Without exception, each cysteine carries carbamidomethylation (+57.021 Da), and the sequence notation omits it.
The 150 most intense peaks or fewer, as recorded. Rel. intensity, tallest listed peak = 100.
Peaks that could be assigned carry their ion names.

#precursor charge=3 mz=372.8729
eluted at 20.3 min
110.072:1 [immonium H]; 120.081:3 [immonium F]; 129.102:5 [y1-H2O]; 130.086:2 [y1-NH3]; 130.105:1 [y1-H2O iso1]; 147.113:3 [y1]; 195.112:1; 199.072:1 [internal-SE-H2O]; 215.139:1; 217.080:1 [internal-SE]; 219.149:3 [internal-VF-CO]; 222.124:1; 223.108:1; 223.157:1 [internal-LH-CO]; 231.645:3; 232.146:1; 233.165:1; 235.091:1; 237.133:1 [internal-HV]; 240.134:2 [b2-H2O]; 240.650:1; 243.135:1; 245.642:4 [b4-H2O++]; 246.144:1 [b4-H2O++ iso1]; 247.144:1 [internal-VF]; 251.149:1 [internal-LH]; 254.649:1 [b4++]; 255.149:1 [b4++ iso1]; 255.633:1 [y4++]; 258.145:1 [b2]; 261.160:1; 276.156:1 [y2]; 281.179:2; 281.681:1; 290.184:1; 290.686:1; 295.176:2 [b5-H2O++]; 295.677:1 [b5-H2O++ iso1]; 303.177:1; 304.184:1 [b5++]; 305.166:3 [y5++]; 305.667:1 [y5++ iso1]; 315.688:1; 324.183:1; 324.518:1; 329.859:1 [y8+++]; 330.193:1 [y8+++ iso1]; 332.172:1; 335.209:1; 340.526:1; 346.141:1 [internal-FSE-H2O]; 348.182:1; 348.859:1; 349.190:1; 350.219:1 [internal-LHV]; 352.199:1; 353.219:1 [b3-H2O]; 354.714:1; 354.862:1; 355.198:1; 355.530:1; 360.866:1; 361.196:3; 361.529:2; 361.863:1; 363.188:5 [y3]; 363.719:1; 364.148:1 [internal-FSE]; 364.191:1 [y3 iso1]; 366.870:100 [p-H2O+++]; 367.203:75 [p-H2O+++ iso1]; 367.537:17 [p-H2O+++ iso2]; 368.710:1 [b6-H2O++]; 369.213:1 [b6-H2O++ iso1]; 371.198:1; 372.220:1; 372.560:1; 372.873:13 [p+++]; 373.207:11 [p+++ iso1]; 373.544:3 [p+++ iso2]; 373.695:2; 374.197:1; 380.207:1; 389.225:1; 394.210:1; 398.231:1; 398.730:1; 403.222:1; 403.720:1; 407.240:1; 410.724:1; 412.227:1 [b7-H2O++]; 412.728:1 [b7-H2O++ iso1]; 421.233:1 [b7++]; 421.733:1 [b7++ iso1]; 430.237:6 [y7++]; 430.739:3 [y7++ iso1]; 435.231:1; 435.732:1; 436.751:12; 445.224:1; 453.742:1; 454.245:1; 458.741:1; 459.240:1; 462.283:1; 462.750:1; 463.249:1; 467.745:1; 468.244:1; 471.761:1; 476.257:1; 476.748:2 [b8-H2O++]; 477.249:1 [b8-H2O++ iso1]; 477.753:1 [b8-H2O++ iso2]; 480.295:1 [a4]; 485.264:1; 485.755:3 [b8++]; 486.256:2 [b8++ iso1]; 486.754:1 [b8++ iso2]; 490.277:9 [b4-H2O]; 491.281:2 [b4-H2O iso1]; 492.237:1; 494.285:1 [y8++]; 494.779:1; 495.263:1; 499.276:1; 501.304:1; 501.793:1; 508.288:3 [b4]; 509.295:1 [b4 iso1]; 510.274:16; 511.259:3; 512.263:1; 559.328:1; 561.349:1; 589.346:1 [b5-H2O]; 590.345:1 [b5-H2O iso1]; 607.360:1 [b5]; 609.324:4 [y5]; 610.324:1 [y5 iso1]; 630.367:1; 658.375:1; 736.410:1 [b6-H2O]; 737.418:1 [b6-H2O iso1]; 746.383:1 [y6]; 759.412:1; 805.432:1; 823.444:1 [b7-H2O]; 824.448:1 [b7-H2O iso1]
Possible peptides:
* EKLHVFSEK (0.99)
Modifications: none | Formula: C51H81N13O15 | Calculated mass: 1115.5975 Da | Precursor error: -0.6 ppm | Matched intensity: 79% | Bonds covered: 8 of 8 | Neutral mass: 1115.597 Da | Residues the ladder does not order: none

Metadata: Conditions of this sample: run type: standard. The fragmentation method was HCD. The peptides are synthetic standards.